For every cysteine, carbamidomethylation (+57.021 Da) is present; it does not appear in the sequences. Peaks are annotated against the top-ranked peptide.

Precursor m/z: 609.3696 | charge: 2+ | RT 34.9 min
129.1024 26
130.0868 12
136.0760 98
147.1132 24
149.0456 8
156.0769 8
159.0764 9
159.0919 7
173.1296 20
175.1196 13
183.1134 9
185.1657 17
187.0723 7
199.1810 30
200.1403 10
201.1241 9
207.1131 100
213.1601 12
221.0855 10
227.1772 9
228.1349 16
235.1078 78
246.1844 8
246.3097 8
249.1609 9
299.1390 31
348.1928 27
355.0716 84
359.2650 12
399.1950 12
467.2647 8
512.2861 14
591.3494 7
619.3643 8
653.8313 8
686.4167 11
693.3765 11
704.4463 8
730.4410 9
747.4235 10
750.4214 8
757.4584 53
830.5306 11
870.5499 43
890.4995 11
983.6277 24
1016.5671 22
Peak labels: [(129.1024, "y1-H2O"), (130.0868, "y1-NH3"), (147.1132, "y1"), (207.1131, "a2"), (235.1078, "b2"), (246.1844, "y2"), (348.1928, "b3"), (359.2650, "y3"), (686.4167, "y6"), (757.4584, "y7"), (870.5499, "y8"), (983.6277, "y9")]
Best candidate: SFLIANNVLVK - 0.99
Modified residues: none; Formula: C57H96N14O15; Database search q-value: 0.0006

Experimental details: Conditions of this sample: organism: Plasmodium falciparum; strain: NF54; extract: streptavidin pull-down of biotinylated proteins; method: nanoLC-MS/MS Orbitrap Exploris 480 DDA positive mode. Proteolysis was carried out with trypsin. Precursors were fragmented using HCD.